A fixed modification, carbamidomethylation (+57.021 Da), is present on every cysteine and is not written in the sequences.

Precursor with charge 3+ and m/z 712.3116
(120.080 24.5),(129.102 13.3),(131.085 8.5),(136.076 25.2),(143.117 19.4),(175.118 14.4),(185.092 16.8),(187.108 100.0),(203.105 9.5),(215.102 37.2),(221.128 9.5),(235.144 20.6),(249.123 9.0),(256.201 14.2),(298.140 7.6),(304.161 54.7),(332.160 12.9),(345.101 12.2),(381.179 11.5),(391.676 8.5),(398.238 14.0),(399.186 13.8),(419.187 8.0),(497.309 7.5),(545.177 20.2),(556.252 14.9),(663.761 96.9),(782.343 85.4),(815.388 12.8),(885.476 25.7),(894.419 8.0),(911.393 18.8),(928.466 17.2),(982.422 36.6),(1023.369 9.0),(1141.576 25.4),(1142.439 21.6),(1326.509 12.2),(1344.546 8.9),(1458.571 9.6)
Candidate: DVTTFLNW[+15.9949]CAEPEHDER
Probability: 0.90
Modified residues: oxidation on W8
Elemental formula: C91H131N25O33S
Monoisotopic mass: 2133.9062 Da
Explained intensity: 69%
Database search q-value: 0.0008
From protein: Cytochrome c1, heme protein, mitochondrial (CYT1, P07143)
Organism: Saccharomyces cerevisiae
Neutral mass: 2133.913 Da
Fragment annotation: immonium F (120.080) | y1+ (175.118) | int. TT-H2O (185.092) | a2+ (187.108) | int. TT (203.105) | b2+ (215.102) | int. TF-CO (221.128) | int. TF (249.123) | b3-H2O+ (298.140) | y2+ (304.161) | y6++ (391.676) | b4-H2O+ (399.186) | y3+ (419.187) | y4+ (556.252) | y10-H2O++ (663.761) | y6+ (782.343) | y7+ (911.393) | y8+ (982.422) | y9+ (1142.439) | y10-H2O+ (1326.509) | y10+ (1344.546) | y11+ (1458.571)

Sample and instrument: The sample originates from Saccharomyces cerevisiae. The peptides result from digestion with trypsin. MS/MS acquired on Orbitrap Exploris 480.